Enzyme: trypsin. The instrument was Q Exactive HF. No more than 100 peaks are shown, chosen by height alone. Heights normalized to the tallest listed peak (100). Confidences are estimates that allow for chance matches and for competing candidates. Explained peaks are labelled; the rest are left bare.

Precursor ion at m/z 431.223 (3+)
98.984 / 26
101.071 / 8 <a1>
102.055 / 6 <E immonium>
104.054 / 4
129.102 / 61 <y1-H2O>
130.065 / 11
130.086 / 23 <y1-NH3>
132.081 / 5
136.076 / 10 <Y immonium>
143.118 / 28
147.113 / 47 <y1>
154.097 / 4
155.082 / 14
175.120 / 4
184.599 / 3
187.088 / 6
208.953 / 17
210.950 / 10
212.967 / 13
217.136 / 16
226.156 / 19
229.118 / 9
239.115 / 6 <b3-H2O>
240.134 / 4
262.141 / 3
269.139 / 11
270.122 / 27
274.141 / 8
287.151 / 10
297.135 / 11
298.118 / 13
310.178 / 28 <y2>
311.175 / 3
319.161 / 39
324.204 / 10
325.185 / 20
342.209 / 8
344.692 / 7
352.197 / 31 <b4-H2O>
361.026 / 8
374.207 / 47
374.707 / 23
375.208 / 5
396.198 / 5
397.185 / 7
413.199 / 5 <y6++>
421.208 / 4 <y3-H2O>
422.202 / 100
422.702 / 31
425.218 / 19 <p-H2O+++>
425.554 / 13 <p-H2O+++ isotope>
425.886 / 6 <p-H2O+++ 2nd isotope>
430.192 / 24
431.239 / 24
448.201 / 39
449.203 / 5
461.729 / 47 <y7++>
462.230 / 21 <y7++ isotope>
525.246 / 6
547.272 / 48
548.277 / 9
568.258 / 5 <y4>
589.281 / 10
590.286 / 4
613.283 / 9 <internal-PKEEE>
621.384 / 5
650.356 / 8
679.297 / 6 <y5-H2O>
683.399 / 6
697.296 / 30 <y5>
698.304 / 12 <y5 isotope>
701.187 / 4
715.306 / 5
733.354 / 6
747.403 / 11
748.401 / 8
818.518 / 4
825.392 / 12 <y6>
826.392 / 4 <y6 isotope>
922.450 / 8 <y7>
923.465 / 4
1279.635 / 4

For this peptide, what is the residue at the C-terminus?
Lysine (K)

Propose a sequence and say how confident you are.
  QAGIPKEEEYK (confidence 99%)

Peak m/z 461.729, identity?
The ion observed at m/z 461.729 is y7++. It represents the last 7 residues (PKEEEYK), charge 2+.